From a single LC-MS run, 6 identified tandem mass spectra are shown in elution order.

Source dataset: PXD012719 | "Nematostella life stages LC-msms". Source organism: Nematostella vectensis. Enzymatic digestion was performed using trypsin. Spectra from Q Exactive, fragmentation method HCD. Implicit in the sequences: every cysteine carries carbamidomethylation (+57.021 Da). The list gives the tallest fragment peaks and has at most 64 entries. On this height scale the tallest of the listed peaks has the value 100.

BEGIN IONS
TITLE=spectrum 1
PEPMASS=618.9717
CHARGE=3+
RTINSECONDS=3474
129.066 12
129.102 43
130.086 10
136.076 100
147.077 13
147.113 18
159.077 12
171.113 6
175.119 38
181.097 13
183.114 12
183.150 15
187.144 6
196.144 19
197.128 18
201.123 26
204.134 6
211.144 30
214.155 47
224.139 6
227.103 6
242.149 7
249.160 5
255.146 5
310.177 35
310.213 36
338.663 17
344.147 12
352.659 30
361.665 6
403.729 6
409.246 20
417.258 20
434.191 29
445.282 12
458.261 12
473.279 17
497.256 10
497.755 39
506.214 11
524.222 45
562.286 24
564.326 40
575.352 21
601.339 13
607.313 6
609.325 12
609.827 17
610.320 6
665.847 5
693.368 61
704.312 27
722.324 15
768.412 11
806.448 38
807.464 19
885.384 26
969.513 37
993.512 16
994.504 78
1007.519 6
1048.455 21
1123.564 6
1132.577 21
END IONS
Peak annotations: {"y1": 175.12, "y4": 417.26, "y5": 564.33, "y6": 693.37, "y7": 806.45, "y7++": 403.73, "y8": 969.51, "y9": 1132.58, "y11++": 665.85, "b5": 524.22, "b7": 722.32, "b7++": 361.67, "b8": 885.38, "b9": 1048.46, "b5-H2O": 506.21, "b7-H2O": 704.31, "b7-H2O++": 352.66, "b8-H2O++": 434.19, "imm(Y)": 136.08}
Possible peptides:
1. HGQSNPTYYIEFGGKR isolated at M+1 - 0.99
Bonds covered: 8 of 15 | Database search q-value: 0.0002 | Organism: Nematostella vectensis

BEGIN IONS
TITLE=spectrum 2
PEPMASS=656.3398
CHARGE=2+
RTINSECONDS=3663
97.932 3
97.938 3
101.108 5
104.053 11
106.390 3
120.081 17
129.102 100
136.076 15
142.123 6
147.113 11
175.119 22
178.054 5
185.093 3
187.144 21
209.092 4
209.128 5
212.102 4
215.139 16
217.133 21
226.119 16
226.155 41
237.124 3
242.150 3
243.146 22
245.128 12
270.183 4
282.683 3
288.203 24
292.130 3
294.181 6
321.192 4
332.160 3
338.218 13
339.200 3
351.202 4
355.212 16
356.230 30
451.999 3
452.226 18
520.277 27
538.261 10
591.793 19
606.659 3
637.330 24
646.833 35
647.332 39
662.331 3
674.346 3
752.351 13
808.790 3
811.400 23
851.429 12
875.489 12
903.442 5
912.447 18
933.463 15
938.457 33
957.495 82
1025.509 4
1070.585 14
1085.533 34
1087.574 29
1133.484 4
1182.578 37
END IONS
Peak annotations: {"y1": 175.12, "y4": 538.26, "y5": 637.33, "y6": 752.35, "y7": 851.43, "y8": 938.46, "y9": 1085.53, "y10": 1182.58, "y10++": 591.79, "b2": 226.16, "b6": 674.35, "b2-NH3": 209.13, "b3-H2O": 355.21, "a1": 101.11, "parent-H2O++": 646.83, "parent-NH3++": 647.33, "int(PFS)": 332.16, "imm(F)": 120.08, "imm(Y)": 136.08}
Possible peptides:
1. KPFSVDVAYER isolated at M+1 - 0.99
Bonds covered: 8 of 10 | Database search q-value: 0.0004 | Organism: Nematostella vectensis

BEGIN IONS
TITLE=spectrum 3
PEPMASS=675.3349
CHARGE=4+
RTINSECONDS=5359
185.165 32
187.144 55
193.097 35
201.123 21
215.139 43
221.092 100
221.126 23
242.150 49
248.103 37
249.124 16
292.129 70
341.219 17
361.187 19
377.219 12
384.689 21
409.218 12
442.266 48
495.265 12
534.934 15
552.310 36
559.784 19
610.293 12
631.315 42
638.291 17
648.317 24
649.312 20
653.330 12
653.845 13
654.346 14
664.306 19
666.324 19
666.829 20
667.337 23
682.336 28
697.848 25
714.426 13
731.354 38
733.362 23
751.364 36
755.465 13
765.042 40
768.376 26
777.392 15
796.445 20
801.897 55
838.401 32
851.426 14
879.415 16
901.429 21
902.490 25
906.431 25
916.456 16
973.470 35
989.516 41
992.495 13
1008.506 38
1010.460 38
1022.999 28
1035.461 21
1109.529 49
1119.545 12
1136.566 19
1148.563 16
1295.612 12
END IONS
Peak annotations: {"y3": 361.19, "y7": 631.32, "y8": 768.38, "y8++": 384.69, "y13": 1295.61, "y13++": 648.32, "y14++": 697.85, "y15++": 733.36, "y16++": 801.90, "y16+++": 534.93, "y17++": 851.43, "y19++": 973.47, "y19+++": 649.31, "y20++": 1023.00, "y20+++": 682.34, "y21+++": 731.35, "y22+++": 765.04, "b2": 221.09, "b3": 292.13, "b6": 653.33, "b22++": 1119.55, "a2": 193.10, "int(LT-CO)": 187.14, "int(LT)": 215.14, "int(TF-CO)": 221.13, "int(GAL)": 242.15, "int(TF)": 249.12, "int(AVGL)": 341.22}
Possible peptides:
1. YGALTFVDEVHAVGLYGHHGGGVGER isolated at M+1 - 0.99
Bonds covered: 15 of 25 | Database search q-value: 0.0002 | Organism: Nematostella vectensis

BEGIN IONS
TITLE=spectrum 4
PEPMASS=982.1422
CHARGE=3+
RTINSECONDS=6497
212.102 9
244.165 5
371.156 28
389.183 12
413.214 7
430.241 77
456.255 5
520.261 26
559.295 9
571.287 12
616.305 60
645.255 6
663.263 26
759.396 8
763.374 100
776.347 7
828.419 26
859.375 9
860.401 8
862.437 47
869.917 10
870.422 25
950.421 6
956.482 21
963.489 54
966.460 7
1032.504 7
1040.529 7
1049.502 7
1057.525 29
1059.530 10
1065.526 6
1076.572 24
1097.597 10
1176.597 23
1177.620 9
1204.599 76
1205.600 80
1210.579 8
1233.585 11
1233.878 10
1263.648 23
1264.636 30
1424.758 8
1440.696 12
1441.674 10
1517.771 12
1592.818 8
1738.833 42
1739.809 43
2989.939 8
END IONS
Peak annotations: {"y4": 430.24, "y6": 616.31, "y7": 763.37, "y8": 862.44, "y9": 963.49, "y10": 1076.57, "y16": 1738.83, "y16++": 869.92, "b4": 456.26, "b5": 571.29, "b8": 828.42, "b9": 956.48, "b10": 1057.53, "b11": 1204.60, "y4-NH3": 413.21, "y19-NH3++": 1049.50, "b10-H2O++": 520.26, "b16-H2O++": 860.40, "a11": 1176.60, "int(PGTD)": 371.16, "int(PGTDYE)": 663.26, "y16++ isotope": 870.42, "b11 isotope": 1205.60}
Possible peptides:
1. LRDADTGVQTFPGTDYEITVFGEPGTR isolated at M+2 - 0.99
Bonds covered: 12 of 26 | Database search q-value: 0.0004 | Organism: Nematostella vectensis

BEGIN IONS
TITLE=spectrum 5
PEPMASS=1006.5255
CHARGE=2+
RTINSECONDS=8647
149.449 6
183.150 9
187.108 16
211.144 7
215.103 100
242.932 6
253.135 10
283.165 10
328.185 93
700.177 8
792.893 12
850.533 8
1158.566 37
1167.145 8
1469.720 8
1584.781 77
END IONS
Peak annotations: {"y9": 1158.57, "y13": 1584.78, "y13++": 792.89, "b2": 215.10, "b3": 328.19, "y12-H2O": 1469.72, "a2": 187.11, "int(PL-CO)": 183.15, "int(PL)": 211.14}
Possible peptides:
1. DVLVPLSEPEIEDWLEK isolated at M+1 - 0.85
Bonds covered: 4 of 16 | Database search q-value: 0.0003 | Organism: Nematostella vectensis

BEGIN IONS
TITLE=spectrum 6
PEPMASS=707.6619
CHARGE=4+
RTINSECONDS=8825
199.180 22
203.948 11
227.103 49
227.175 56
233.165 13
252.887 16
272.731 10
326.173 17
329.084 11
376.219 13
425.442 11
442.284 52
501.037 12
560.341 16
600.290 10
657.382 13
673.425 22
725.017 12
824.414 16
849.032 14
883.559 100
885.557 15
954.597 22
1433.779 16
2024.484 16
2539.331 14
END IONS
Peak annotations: {"y3": 376.22, "y5": 560.34, "y6": 673.43, "y8": 883.56, "y8++": 442.28, "y9": 954.60, "b2": 227.18, "b13": 1433.78, "a2": 199.18, "int(PE)": 227.10, "int(PEV)": 326.17}
Possible peptides:
1. ILVAQNDAYKGFLPEVLAPLILATQK isolated at M+2 - 0.90
Bonds covered: 7 of 25 | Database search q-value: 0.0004 | Organism: Nematostella vectensis